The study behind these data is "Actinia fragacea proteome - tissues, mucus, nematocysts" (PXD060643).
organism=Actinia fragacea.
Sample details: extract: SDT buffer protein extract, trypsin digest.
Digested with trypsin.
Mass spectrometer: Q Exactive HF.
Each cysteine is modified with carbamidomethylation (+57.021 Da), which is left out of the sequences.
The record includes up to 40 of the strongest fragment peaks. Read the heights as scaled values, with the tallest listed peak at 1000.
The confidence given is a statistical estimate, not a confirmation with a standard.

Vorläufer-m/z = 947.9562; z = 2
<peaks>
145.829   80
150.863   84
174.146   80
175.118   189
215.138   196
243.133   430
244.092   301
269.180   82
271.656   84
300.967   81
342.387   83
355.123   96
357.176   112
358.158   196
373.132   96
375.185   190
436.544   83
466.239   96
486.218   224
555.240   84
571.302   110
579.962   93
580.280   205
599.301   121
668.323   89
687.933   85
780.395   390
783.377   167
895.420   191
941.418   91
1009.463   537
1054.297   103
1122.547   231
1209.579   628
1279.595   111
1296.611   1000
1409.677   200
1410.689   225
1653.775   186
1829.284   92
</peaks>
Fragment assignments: y1 +R 175.118, y3 +YQ 466.239, y4 +N 580.280, y6 +SL 780.395, y7 +D 895.420, y8 +N 1009.463, y9 +L 1122.547, y10 +S 1209.579, y11 +S 1296.611, b2 +LE 243.133, b3 +D 358.158, b4 +Q 486.218, b5 +L 599.301, y11-NH3 1279.595, b6-H2O 668.323, a2 215.138, a5 571.302, internal DQ 244.092, internal EDQ-H2O 355.123, internal DQL 357.176, internal EDQ 373.132
Interpretation: LEDQLSSLNDSLNYQR [highly likely, 90%]
Modified residues: none; Molecular formula: C79H127N23O31; Precursor error: -4.7 ppm; Matched intensity: 72%; Bonds covered: 12 of 15; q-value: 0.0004; Measured neutral mass: 1893.898 Da; Specificity: one end was not made by the enzyme; Order not fixed by the main ion series: L1-E2, S11-L12, Y14-Q15